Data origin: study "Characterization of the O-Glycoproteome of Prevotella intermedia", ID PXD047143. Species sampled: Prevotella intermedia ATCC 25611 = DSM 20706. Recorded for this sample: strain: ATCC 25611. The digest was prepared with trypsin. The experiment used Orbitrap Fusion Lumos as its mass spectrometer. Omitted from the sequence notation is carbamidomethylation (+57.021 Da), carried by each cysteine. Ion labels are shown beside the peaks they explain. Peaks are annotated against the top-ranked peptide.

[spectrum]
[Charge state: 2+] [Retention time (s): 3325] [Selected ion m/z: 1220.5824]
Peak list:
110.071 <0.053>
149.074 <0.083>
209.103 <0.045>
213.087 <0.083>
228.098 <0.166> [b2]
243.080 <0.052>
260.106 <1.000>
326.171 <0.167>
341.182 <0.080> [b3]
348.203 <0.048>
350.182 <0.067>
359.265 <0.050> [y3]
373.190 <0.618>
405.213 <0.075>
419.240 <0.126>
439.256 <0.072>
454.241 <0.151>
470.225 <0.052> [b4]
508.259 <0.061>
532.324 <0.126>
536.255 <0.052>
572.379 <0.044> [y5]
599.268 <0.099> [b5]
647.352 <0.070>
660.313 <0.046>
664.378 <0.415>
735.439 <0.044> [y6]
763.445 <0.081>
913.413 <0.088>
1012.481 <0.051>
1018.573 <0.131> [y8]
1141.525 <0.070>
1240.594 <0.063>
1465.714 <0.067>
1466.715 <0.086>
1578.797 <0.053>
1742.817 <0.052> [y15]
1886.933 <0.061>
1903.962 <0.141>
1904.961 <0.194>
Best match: (ac)-ANIEEVGAGDM(ox)YNPWYNVLVK - speculative